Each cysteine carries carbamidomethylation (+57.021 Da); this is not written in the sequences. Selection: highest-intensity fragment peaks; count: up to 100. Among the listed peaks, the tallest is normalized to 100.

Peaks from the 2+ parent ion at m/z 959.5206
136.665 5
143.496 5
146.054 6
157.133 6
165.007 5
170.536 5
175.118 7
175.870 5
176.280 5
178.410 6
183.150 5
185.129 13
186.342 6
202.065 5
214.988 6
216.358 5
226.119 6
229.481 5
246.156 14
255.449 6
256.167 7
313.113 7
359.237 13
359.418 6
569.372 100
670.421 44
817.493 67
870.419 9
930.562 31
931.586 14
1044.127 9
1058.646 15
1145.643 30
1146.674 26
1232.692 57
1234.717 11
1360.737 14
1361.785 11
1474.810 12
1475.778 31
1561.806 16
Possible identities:
1) IAATSNQSSQLFTPILAR | confident
Formula: C84H140N24O27
Calculated monoisotopic mass: 1917.0320 Da
Precursor mass error: -2.8 ppm
Share of listed intensity explained: 68%
Bond coverage: 15 of 17
Organism: Saccharomyces cerevisiae
Observed mass: 1917.027 Da
Annotation:
- y1, 175.12
- y2, 246.16
- y3, 359.24
- y5, 569.37
- y6, 670.42
- y7, 817.49
- y8, 930.56
- y9, 1058.65
- y10, 1145.64
- y11, 1232.69
- y12, 1360.74
- y13, 1474.81
- y14, 1561.81
- b2, 185.13
- b3, 256.17
- a2, 157.13

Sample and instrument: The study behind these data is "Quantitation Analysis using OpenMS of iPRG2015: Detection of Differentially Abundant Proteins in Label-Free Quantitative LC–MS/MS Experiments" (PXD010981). Sample origin: Saccharomyces cerevisiae. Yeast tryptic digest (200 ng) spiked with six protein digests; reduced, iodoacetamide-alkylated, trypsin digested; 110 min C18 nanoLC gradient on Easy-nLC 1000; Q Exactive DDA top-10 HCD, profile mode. The sample: strain: S288c (ATCC 204508); material: tryptic digest of whole cells with spiked-in protein digests; spike-in mixture: sample 1. The protease used was trypsin. Fragmentation by HCD; spectra measured on Q Exactive.